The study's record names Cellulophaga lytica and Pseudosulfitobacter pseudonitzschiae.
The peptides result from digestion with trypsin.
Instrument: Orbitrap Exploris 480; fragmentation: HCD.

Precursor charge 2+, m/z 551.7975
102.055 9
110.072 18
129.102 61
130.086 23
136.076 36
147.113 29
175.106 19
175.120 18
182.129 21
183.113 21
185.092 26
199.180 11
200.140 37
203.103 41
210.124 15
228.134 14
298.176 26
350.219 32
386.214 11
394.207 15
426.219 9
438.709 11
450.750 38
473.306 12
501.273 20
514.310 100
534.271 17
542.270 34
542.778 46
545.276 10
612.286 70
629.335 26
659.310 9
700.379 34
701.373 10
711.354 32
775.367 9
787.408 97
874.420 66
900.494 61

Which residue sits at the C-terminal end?
Residue: lysine (K).

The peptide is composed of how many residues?
A total of 10 residues.

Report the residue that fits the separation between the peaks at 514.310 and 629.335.
The gap equals 115.025 and corresponds to aspartate (D), which has a residue mass of 115.027.

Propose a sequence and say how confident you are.
TTLSADPNRK
Certainty: 0.99

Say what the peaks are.
514.31: y4 | 787.41: y7 | 900.49: y8 | 129.10: y1-18 | 203.10: b2 | 450.75: y8^2 | 700.38: y6 | 147.11: y1 | 629.34: y5 | 185.09: b2-18 | 298.18: b3-18 | 130.09: y1-17 | 501.27: y9^2 | 175.11: a2 | 394.21: y7^2
Further peaks fit a co-eluting peptide: QVYVGENHR (2+, m/z 551.28): 175.12: y1 | 228.13: b2 | 426.22: y3 | 612.29: y5 | 711.35: y6 | 874.42: y7